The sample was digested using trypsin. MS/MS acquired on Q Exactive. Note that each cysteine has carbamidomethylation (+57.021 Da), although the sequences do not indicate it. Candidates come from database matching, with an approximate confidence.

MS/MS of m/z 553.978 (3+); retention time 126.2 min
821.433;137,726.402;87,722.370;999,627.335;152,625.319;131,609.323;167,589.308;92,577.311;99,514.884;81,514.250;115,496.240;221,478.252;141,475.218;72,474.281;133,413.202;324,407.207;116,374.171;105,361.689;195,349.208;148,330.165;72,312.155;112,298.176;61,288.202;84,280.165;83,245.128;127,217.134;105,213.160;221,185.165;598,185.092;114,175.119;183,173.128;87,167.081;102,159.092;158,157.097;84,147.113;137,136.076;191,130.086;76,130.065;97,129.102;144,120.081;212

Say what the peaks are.
120.081 [immonium F], 129.102 [y1-H2O], 130.086 [y1-NH3], 147.113 [y1], 157.097 [internal-PS-CO], 167.081 [internal-PS-H2O], 185.092 [internal-PS], 185.165 [a2], 213.160 [b2], 217.134 [internal-PF-CO], 245.128 [internal-PF], 280.165 [internal-PSL-H2O], 298.176 [internal-PSL], 312.155 [internal-LDT-H2O], 330.165 [internal-LDT], 349.208 [y3], 361.689 [y6^2+], 374.171 [internal-PFE], 413.202 [internal-PSLD], 475.218 [internal-PFET], 478.252 [y4], 514.250 [internal-PSLDT], 625.319 [y5], 627.335 [internal-PSLDTI], 722.370 [y6], 726.402 [b7], 821.433 [y7]

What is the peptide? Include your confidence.
LVPSLDTIVPFETTK (near certain)

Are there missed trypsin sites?
No missed cleavages.